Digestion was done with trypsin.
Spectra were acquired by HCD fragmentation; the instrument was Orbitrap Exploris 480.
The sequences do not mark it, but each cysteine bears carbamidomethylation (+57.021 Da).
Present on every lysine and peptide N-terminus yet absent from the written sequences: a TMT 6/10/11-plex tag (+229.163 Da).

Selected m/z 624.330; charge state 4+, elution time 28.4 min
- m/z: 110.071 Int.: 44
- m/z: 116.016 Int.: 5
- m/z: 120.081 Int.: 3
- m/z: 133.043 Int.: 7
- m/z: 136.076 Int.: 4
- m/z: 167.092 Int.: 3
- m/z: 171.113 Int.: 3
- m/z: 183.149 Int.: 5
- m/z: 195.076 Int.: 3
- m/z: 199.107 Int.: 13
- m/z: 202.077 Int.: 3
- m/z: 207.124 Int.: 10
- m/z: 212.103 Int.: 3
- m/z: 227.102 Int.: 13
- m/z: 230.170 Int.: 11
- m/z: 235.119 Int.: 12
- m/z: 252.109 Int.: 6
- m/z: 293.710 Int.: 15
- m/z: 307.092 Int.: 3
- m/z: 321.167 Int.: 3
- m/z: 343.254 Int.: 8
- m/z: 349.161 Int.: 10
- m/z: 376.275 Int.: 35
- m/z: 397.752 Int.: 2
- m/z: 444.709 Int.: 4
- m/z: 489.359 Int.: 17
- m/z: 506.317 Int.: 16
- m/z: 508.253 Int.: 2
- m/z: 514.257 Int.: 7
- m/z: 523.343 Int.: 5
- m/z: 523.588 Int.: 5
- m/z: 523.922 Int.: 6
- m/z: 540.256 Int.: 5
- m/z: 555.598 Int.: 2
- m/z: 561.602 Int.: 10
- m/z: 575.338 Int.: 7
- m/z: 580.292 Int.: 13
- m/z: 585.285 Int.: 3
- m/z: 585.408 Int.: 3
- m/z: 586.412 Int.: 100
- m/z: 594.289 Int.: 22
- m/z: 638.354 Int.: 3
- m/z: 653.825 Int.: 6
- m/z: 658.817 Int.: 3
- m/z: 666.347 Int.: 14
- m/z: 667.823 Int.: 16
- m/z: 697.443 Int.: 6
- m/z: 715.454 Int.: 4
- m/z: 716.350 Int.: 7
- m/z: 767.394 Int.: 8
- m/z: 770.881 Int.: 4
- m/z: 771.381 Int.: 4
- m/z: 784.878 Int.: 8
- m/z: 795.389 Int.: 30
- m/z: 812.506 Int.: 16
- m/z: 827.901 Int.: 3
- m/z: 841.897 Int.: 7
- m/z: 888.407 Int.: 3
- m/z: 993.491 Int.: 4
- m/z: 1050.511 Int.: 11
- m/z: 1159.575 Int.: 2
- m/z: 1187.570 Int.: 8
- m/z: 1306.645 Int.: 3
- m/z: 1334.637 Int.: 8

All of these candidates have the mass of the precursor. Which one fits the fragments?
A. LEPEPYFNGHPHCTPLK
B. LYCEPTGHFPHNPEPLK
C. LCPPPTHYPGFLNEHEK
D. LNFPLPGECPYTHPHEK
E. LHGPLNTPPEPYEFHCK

It is B, LYCEPTGHFPHNPEPLK. In terms of matched b and y ions, the counts are 6 for A, 21 for B, 2 for C, 2 for D and 2 for E.

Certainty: high, 99%
What each peak is: 110.071 is imm(H); 120.081 is imm(F); 133.043 is imm(C(cam)); 136.076 is imm(Y); 171.113 is PT-CO internal; 199.107 is PT internal; 207.124 is PH-CO internal; 212.103 is NP internal; 227.102 is EP internal; 230.170 is whole tag; 235.119 is PH internal; 252.109 is HN internal; 293.710 is y3(2+); 343.254 is b1; 349.161 is PHN internal; 376.275 is y1; 397.752 is y5-H2O(2+); 489.359 is y2; 506.317 is b2; 523.588 is b11(3+); 523.922 is b11(3+) 13C; 540.256 is PTGHF internal; 561.602 is b12(3+); 585.285 is b8-H2O(2+); 586.412 is y3; 594.289 is b8(2+); 638.354 is a3; 658.817 is b9-H2O(2+); 666.347 is b3; 667.823 is b9(2+); 697.443 is y4-H2O; 715.454 is y4; 716.350 is b10(2+); 767.394 is a4; 784.878 is b11(2+); 795.389 is b4; 812.506 is y5; 841.897 is b12(2+); 993.491 is b6; 1050.511 is b7; 1159.575 is a8; 1187.570 is b8; 1306.645 is a9; 1334.637 is b9